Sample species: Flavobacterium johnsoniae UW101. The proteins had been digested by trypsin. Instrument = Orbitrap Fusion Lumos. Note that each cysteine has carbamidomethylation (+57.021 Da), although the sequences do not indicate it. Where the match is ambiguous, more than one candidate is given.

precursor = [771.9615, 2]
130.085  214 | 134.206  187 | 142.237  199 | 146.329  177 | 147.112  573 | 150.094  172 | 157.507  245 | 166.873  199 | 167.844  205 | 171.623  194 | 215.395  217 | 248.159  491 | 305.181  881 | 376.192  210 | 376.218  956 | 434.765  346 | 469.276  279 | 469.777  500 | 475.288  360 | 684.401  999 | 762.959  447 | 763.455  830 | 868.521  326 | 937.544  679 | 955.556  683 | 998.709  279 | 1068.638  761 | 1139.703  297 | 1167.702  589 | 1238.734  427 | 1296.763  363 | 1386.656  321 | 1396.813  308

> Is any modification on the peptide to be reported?
No reportable modification.

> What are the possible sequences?
RVVTLDLASLVAGTK
Confidence: 99%
Runners-up: none

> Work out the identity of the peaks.
130.085 [y1-NH3], 147.112 [y1], 248.159 [y2], 305.181 [y3], 376.218 [y4], 434.765 [b8++], 469.276 [b9-H2O++], 475.288 [y5], 684.401 [b6], 762.959 [p-H2O++], 763.455 [p-NH3++], 868.521 [b8], 937.544 [b9-H2O], 955.556 [b9], 1068.638 [b10], 1167.702 [b11], 1238.734 [b12], 1396.813 [b14]

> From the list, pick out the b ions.
b6, b8, b9, b10, b11, b12 and b14.

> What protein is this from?
ATPase AAA-2 domain protein (Fjoh_2583, A5FGR7), residues 268 to 282.